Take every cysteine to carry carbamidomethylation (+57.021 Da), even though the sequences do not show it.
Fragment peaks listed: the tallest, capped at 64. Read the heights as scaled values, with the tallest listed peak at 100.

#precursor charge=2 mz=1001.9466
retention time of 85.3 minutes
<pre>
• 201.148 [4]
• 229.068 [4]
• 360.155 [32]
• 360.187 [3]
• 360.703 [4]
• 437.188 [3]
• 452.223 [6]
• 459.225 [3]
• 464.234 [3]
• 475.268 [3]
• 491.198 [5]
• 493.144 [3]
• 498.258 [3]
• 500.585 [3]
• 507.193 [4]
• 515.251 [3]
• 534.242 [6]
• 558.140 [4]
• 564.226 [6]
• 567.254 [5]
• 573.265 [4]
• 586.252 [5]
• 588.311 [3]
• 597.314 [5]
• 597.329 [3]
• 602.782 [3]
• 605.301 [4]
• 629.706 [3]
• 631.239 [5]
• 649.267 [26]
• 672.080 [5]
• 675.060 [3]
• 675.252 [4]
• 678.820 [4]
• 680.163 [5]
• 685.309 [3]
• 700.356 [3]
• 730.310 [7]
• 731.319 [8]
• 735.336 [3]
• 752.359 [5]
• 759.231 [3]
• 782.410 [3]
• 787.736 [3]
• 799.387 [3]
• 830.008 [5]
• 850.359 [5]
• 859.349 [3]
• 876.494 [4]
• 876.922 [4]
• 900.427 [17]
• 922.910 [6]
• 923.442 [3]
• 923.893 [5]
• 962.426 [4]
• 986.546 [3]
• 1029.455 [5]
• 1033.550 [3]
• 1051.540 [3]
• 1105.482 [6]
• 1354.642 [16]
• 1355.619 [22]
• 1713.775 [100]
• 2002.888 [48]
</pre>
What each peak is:
360.16	int(PFD)
452.22	y3
491.20	int(MPFD)
534.24	b5
567.25	y4
586.25	int(PFDPE)
649.27	b6
730.31	y5
735.34	y12^2+
900.43	y7
922.91	y15^2+
1029.46	y8
1354.64	y11
1713.78	y14
2002.89	p
Sequence: TGMPFDPEVEGIYDNYR
Match probability: 0.99
Formula: C89H127N21O30S
Share of listed intensity explained: 58%
Bonds covered: 9 of 16
Taxon: Schizosaccharomyces pombe
Precursor neutral mass: 2001.879 Da

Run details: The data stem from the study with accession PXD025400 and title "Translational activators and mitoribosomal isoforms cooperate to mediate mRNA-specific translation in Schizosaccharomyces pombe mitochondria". The sample was taken from Schizosaccharomyces pombe 927. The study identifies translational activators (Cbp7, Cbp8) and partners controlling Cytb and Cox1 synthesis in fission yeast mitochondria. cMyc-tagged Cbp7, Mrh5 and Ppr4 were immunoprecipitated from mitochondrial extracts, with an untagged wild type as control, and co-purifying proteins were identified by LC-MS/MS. Recorded for this sample: material: mitochondria; extract: anti-cMyc immunoprecipitate. Peptides were produced with trypsin as the protease. Instrument: timsTOF Pro.